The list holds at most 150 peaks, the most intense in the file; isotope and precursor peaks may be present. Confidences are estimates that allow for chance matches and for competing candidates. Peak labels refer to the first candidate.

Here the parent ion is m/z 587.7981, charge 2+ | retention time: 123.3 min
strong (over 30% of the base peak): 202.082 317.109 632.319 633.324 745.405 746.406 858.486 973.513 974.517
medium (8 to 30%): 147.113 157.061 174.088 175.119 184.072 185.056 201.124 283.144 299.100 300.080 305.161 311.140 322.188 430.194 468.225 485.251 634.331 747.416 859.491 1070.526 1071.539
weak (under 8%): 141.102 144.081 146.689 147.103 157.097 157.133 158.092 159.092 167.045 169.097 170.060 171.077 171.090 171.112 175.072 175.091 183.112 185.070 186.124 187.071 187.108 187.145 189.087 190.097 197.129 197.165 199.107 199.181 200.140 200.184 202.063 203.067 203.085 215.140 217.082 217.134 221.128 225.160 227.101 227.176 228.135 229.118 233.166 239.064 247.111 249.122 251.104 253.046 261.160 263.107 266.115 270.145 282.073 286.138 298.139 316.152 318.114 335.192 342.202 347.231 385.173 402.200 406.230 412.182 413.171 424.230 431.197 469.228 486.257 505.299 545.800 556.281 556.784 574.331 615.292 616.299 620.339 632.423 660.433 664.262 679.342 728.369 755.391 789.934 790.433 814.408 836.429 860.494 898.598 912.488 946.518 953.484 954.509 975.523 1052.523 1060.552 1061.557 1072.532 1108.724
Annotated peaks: y1 = 175.12, y2 = 322.19, y3 = 485.25, y4 = 632.32, y5 = 745.41, y6 = 858.49, y7 = 973.51, y8 = 1060.55, b2 = 202.08, b3 = 317.11, b4 = 430.19, y1-NH3 = 158.09, y2-NH3 = 305.16, y3-NH3 = 468.23, y4-NH3 = 615.29, b2-H2O = 184.07, b2-NH3 = 185.06, b3-H2O = 299.10, b3-NH3 = 300.08, b4-H2O = 412.18, b4-NH3 = 413.17, a2 = 174.09, a4 = 402.20, SD-CO internal = 175.07, II-CO internal = 199.18, DI-CO internal = 201.12, SD internal = 203.07, II internal = 227.18, DI internal = 229.12, IF-CO internal = 233.17, IF internal = 261.16, FY-CO internal = 283.14, SDI-H2O internal = 298.14, FY internal = 311.14, SDI internal = 316.15, DII internal = 342.20, a2 isotope = 175.09, II-CO internal isotope = 200.18, b2 isotope = 203.09, b3 isotope = 318.11, b4 isotope = 431.20, y3-NH3 isotope = 469.23, y3 isotope = 486.26, y4-NH3 isotope = 616.30, y4 isotope = 633.32, y4 2nd isotope = 634.33, y5 isotope = 746.41, y5 2nd isotope = 747.42, y6 isotope = 859.49, y6 2nd isotope = 860.49, y7 isotope = 974.52, y7 2nd isotope = 975.52, y8 isotope = 1061.56
Likeliest peptide: NSDIIFYFR
Estimated probability: 99%
Lower-ranked matches: none
Modifications: none
Formula: C56H79N13O15
Error: -0.2 ppm
Explained intensity: 81%
Bonds covered: 8 of 8
Protein: Phosphoenolpyruvate carboxylase (B9G79_15375, A0A1Z3NBK1)
Protein positions: 165-173
Neutral mass: 1173.582 Da
Residues whose order the peaks leave open: none

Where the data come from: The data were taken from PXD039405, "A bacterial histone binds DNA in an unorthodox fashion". The proteins underwent trypsin digestion. The technique used to fragment the peptides was HCD.